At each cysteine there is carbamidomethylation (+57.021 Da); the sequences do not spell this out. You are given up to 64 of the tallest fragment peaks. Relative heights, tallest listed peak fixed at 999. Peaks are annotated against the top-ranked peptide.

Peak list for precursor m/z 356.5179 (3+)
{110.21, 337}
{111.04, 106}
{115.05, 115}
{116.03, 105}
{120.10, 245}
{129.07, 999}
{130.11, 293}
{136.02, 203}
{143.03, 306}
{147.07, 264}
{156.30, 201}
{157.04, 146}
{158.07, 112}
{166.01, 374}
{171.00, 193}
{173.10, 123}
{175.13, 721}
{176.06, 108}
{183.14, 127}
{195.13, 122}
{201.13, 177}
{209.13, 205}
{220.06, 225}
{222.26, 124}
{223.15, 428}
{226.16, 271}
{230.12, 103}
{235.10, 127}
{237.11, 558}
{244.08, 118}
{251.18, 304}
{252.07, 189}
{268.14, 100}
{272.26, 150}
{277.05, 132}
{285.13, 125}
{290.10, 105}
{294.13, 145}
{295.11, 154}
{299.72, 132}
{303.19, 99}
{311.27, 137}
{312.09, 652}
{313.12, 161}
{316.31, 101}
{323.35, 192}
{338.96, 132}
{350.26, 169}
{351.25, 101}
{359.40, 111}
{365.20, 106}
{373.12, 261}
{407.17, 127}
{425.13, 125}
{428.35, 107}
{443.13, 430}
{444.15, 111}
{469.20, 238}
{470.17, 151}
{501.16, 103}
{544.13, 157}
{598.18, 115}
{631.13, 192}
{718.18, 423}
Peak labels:
110.21,immonium H
175.13,y(1)
209.13,a(2)
237.11,b(2)
294.13,y(2)-H2O
312.09,y(2)
316.31,y(5) 2+
350.26,b(3)
425.13,y(3)-H2O
443.13,y(3)
444.15,y(3) iso1
544.13,y(4)
631.13,y(5)
718.18,y(6)
Best hit: VHISSTMHR (99%)
Mods: none
Elemental formula: C44H74N16O13S
Theoretical neutral mass: 1066.5342 Da
Precursor mass error: -2.2 ppm
Cleavages seen: 7 of 8
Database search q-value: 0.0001
Protein match: Eukaryotic translation initiation factor 3 subunit M (eIF3m, Q7JVI3)
Position in protein: 333-341
Organism: Drosophila melanogaster
Measured neutral mass: 1066.532 Da
Order taken from the database: V1-H2

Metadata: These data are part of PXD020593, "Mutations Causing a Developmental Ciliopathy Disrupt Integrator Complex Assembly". Species listed for the study: Drosophila melanogaster and Homo sapiens. Conditions of this sample: strain: S2. Protease used: trypsin. Instrument for these spectra: Orbitrap Fusion. Fragment m/z values are accurate only to about 0.5.